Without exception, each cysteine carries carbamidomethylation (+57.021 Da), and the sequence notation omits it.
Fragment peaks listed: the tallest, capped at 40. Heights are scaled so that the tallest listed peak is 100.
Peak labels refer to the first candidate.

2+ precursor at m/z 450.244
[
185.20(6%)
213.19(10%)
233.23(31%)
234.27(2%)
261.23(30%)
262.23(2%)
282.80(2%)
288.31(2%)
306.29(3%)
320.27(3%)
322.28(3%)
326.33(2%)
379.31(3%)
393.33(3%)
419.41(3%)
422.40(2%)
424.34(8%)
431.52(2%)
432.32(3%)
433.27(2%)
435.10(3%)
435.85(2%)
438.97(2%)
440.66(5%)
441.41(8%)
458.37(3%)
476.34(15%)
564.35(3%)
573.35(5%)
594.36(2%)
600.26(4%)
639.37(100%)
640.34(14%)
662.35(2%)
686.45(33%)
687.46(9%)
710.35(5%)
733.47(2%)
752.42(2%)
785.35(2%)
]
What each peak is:
306.29  y2 +MR
419.41  y3 +L
476.34  y4 +G
639.37  y5 +Y
320.27  y5++
752.42  y6 +L
261.23  b2 +FL
424.34  b3 +Y
594.36  b5 +GL
458.37  y4-H2O
233.23  a2
441.41  p-H2O++
640.34  y5 iso1
Matches: {"FLYGLMR": "99%"}
Molecular formula: C43H66N10O9S
Matched intensity: 65%
Cleavages seen: 5 of 6
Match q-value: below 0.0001
Observed mass: 898.473 Da
Residues the ladder does not order: M6-R7

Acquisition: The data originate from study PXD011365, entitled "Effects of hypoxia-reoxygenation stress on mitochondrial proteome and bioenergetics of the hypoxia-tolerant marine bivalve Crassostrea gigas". The sample was prepared from Magallana gigas. Sample conditions: material: gill mitochondria; extract: phosphoprotein-enriched mitochondrial proteins. Enzyme: trypsin. Low-resolution MS/MS; allow 0.5 m/z on fragment masses.